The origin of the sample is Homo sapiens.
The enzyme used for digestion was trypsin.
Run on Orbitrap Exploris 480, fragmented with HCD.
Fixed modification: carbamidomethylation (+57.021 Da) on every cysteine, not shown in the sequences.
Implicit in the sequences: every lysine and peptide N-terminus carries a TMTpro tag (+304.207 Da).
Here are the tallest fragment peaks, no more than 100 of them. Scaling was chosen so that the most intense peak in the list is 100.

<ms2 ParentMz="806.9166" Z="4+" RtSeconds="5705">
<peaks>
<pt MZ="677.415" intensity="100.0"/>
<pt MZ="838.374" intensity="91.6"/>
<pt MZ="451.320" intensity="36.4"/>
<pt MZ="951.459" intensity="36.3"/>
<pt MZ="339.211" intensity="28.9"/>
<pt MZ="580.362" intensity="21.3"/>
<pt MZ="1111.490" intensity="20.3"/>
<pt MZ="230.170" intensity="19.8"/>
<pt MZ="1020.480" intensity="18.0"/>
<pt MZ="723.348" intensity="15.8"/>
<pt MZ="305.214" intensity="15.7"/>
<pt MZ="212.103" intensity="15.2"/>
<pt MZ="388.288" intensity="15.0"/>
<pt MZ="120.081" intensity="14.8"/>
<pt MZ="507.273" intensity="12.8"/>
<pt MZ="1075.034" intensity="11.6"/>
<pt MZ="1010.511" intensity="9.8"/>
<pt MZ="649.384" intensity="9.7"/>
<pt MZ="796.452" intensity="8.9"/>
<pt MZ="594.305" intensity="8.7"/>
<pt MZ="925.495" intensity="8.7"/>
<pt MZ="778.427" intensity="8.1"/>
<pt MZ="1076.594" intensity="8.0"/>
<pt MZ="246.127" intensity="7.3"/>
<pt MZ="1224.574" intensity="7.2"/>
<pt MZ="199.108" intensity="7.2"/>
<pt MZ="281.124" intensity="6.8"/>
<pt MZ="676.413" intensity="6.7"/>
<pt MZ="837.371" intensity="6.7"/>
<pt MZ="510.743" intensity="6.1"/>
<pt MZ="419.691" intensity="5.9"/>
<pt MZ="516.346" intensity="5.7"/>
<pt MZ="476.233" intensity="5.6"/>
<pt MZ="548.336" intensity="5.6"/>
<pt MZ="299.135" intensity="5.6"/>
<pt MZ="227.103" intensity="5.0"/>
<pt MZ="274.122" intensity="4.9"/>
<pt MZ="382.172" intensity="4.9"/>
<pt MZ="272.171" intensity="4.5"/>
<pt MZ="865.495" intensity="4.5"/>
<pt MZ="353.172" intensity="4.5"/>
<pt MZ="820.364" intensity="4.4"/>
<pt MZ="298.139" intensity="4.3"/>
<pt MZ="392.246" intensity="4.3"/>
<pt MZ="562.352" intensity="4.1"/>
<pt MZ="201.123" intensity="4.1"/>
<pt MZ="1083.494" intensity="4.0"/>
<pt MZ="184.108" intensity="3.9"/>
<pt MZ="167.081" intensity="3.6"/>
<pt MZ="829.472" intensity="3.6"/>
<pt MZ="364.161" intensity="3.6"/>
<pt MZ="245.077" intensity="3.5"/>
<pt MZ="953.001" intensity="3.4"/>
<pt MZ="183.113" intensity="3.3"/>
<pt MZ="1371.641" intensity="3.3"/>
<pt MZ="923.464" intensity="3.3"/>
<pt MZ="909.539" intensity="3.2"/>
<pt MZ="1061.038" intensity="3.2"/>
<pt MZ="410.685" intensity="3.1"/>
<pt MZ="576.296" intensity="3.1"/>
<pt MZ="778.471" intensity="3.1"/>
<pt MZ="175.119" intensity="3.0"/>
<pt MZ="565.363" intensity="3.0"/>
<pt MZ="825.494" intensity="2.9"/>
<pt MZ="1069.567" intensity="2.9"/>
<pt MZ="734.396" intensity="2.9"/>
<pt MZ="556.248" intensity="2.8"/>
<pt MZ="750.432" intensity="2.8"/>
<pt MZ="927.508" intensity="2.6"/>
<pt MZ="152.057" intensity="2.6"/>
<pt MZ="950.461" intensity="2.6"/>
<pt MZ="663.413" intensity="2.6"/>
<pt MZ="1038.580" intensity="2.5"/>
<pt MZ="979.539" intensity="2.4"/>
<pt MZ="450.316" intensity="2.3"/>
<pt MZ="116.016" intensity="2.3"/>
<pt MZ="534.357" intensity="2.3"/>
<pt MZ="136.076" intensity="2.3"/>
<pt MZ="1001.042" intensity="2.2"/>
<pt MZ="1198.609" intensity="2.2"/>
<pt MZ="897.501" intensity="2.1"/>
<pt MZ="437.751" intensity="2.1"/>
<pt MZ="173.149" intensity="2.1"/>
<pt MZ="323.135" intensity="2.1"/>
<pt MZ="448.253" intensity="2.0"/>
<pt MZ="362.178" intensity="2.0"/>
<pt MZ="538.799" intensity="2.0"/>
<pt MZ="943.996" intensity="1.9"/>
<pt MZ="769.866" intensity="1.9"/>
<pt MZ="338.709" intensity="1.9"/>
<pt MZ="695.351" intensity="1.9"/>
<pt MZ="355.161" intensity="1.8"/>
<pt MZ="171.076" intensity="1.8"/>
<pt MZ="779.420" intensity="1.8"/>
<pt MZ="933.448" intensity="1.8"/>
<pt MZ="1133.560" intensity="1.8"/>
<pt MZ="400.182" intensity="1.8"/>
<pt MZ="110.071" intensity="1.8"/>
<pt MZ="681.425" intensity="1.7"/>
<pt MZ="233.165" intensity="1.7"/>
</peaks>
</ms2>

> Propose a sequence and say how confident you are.
SDSEDICLFTKDEPNSTPEK, probability 99%

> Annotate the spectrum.
120.081: imm. F; 184.108: PN-CO internal; 199.108: TP internal; 212.103: PN internal; 227.103: EP internal; 245.077: ED internal; 246.127: IC-CO internal; 274.122: IC internal; 281.124: PNS-H2O internal; 299.135: PNS internal; 305.214: cleaved tag; 339.211: y3^2; 392.246: b1; 400.182: PNST internal; 451.320: y1; 507.273: b2; 516.346: TK-H2O internal; 534.357: TK internal; 538.799: y7^2; 548.336: KD internal; 562.352: y2-H2O; 576.296: b3-H2O; 580.362: y2; 594.305: b3; 649.384: TKD internal; 663.413: FTK-H2O internal; 677.415: y3; 681.425: FTK internal; 695.351: a4; 723.348: b4; 778.427: TKDE internal; 796.452: FTKD internal; 820.364: b5-H2O; 838.374: b5; 865.495: y5; 923.464: a6; 927.508: y11^2; 933.448: b6-H2O; 943.996: b11-H2O^2; 951.459: b6; 953.001: b11^2; 979.539: y6; 1001.042: y12^2; 1010.511: b12^2; 1075.034: b13^2; 1076.594: y7; 1083.494: a7; 1111.490: b7; 1224.574: b8; 1371.641: b9

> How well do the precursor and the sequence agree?
Calculation gives m/z 806.9167, hence an error of -0.1 ppm.

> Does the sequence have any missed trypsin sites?
The sequence shows 1: after K11.

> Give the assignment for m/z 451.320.
Assignment for m/z 451.320: y1, i.e. the last residue (K), charge 1+.